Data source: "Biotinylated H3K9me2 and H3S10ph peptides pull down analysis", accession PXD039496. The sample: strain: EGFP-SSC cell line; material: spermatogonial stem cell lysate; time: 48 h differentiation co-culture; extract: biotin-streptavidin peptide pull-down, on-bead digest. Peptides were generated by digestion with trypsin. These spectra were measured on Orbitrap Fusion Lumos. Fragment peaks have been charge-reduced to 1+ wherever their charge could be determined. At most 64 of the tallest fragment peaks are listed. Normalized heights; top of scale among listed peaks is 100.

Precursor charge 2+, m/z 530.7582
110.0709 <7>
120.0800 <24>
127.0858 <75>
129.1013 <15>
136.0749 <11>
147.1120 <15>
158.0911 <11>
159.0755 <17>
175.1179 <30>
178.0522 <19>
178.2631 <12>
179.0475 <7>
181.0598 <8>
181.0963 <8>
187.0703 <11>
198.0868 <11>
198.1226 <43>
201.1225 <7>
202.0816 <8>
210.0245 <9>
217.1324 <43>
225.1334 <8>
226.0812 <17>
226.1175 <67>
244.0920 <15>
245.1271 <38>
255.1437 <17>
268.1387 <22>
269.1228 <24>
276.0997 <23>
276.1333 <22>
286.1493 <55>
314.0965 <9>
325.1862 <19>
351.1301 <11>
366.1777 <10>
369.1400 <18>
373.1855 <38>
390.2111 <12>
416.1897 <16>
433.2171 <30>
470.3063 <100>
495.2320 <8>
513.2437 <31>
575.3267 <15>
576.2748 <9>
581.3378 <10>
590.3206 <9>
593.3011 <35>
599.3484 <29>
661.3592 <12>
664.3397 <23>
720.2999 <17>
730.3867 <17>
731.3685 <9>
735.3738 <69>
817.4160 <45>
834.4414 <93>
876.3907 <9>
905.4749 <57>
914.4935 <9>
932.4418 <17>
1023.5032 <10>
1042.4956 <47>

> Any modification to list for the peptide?
The answer is no.

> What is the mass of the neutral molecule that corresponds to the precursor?
By the relation M = (m/z − 1.00728) × 2, M is 1059.502 Da.

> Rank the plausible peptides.
QDSMEPVVR
Match confidence: 99%

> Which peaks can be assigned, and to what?
470.3063 → y4
817.4160 → y7
175.1179 → y1
599.3484 → y5
932.4418 → y8
730.3867 → y6
226.0812 → b2-H2O
244.0920 → b2
158.0911 → y1-NH3
581.3378 → y5-H2O
314.0965 → b3-NH3

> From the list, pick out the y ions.
y1, y4, y5, y6, y7 and y8.

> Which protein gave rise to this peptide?
Isoform 3 of TSC22 domain family protein 3 (Tsc22d3, Q9Z2S7-3), residues 69 to 77 (not unique: other genes encoding it, 1).